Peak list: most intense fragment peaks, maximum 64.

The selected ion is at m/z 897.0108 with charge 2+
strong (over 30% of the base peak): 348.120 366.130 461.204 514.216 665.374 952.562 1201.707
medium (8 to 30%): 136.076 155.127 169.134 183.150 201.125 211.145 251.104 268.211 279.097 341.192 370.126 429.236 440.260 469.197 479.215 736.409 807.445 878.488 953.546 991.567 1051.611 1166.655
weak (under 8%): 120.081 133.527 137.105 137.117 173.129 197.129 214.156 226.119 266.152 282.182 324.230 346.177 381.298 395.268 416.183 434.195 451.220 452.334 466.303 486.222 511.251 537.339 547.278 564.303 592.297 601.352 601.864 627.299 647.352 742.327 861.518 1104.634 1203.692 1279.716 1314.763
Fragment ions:
155.127	y1
341.192	y3
440.260	y4
665.374	y6
736.409	y7
807.445	y8
878.488	y9
991.567	y10
1201.707	y12
601.352	y12++
279.097	b2
366.130	b3
479.215	b4
592.297	b5
137.117	y1-H2O
348.120	b3-H2O
461.204	b4-H2O
251.104	a2
451.220	a4
564.303	a5
173.129	internal SL-CO
183.150	internal LP-CO
201.125	internal SL
211.145	internal LP
226.119	internal PQ
324.230	internal LLP
395.268	internal PLLA
466.303	internal PLLAA
511.251	internal PQVGE
537.339	internal PLLAAA
136.076	imm Y
ID: DYSLLPLLAAAPQVGEK(+8.01)
Conf.: 90%
Modifications: a heavy SILAC label on K17
Calculated monoisotopic mass: 1791.9862 Da
Matched intensity: 67%
Bonds covered: 12 of 16
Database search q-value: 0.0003
Source protein: Coilin (COIL, P38432)
Location: 460-476
Measured neutral mass: 1792.007 Da
Residues the ladder does not order: D1-Y2, P6-L7, P12-Q13, G15-E16

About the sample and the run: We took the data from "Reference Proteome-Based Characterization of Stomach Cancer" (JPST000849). The sample was sourced from Homo sapiens. Conditions of this sample: strain: SNU-16; material: cells; health: stomach cancer; fraction: fraction 6. Peptides were generated by digestion with trypsin. How were the spectra acquired? On Q Exactive, using HCD.